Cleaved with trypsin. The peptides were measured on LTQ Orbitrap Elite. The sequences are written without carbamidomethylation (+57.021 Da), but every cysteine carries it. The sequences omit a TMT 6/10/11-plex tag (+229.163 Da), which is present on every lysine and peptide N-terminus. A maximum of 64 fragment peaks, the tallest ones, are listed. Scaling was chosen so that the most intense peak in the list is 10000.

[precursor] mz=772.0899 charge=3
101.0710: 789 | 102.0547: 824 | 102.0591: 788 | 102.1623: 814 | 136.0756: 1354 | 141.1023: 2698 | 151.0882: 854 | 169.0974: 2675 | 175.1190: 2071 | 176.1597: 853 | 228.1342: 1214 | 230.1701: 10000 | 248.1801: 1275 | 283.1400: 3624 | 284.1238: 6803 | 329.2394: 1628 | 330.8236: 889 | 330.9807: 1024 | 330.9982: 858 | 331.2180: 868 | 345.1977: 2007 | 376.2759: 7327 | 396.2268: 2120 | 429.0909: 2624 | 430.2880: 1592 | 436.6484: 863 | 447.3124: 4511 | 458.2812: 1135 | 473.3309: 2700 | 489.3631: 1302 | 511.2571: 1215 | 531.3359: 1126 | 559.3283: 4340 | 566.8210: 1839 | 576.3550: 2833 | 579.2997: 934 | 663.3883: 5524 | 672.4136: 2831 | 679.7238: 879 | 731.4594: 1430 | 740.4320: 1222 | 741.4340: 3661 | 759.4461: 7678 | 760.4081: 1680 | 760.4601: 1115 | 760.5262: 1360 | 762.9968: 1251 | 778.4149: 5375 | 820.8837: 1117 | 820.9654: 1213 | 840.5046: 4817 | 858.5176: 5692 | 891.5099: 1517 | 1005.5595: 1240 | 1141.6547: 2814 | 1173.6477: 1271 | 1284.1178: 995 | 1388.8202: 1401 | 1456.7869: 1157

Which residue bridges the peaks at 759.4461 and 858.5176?
The gap equals 99.0715 and corresponds to valine (V), which has a residue mass of 99.0684.

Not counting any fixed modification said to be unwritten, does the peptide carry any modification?
No, nothing to report.

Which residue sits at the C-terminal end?
Lysine, K.

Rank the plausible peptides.
- TVELSVPADPANLDSEAK (prob. 0.99)

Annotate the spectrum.
102.05 E immonium, 141.10 internal PA-CO, 169.10 internal PA, 228.13 internal NL, 230.17 tag ion, 283.14 internal PAN, 284.12 internal PAD, 331.22 b1, 376.28 y1, 396.23 internal PANL, 430.29 b2, 447.31 y2, 531.34 a3, 559.33 b3, 576.36 y3, 663.39 y4, 672.41 b4, 741.43 b5-H2O, 759.45 b5, 760.41 y5-H2O, 778.41 y5, 840.50 b6-H2O, 858.52 b6, 891.51 y6, 1173.65 y9

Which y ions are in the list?
y1, y2, y3, y4, y5, y6 and y9.